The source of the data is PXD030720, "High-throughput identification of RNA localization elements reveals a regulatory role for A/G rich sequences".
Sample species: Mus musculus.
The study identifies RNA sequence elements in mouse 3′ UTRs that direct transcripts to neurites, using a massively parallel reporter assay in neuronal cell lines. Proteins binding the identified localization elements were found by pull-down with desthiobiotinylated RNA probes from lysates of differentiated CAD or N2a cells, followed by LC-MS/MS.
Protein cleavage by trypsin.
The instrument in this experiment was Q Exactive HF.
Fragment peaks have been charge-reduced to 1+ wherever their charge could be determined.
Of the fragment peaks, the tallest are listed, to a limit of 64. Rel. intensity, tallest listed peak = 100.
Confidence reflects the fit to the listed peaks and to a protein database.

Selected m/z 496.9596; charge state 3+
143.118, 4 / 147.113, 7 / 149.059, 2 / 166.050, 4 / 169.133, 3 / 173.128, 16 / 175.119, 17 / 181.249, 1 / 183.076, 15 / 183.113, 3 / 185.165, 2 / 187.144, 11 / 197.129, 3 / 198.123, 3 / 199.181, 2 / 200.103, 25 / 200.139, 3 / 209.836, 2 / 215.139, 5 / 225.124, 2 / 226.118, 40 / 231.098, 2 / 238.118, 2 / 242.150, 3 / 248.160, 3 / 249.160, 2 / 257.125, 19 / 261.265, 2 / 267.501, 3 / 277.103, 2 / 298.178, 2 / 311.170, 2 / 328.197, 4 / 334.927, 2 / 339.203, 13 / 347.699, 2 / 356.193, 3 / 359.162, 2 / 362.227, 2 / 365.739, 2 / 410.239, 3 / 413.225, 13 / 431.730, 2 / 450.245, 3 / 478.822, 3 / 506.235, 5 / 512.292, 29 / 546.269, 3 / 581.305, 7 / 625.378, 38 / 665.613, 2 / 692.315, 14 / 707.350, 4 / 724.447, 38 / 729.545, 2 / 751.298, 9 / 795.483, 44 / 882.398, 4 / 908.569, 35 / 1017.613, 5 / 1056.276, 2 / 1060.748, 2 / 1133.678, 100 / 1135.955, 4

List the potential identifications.
AQGVPQIAVLVTHR
Conf.: almost certain, 99%

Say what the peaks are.
169.13 is internal-VP-CO, 175.12 is y1, 183.08 is b2-NH3, 197.13 is internal-VP, 198.12 is internal-PQ-CO, 200.10 is b2, 226.12 is internal-PQ, 242.15 is internal-QI, 257.13 is b3, 328.20 is a4, 339.20 is internal-PQI, 356.19 is b4, 410.24 is internal-PQIA, 413.23 is y3, 512.29 is y4, 581.31 is b6, 625.38 is y5, 724.45 is y6, 795.48 is y7, 908.57 is y8, 1133.68 is y10

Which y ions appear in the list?
y1, y3, y4, y5, y6, y7, y8 and y10.

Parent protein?
Collagen alpha-5(VI) chain (Col6a5, A6H584), residues 367 to 380.